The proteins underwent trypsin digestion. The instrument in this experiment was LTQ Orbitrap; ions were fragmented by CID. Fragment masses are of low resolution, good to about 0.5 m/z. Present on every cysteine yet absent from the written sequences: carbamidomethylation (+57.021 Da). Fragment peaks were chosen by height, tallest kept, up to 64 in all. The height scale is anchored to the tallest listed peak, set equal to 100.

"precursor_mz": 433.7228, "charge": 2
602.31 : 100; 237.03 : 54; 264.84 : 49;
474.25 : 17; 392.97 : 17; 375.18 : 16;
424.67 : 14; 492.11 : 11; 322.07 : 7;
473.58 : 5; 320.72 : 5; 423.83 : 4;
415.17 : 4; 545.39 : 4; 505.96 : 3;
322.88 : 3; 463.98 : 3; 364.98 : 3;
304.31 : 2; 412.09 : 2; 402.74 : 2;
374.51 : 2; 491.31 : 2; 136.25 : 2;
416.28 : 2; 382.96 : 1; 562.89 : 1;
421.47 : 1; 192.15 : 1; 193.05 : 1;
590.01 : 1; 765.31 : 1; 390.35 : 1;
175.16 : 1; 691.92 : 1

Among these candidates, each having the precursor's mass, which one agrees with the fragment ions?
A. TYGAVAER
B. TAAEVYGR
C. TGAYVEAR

A. Matching the b and y ions to the spectrum gives 14 for A, 4 for B and 8 for C.

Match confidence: very high, 99%
Ions assigned: 375.18 y3 +AER; 474.25 y4 +V; 602.31 y6 +GA; 264.84 b2 +TY; 322.07 b3 +G; 392.97 b4 +A; 492.11 b5 +V; 237.03 a2; 424.67 prec-18^2+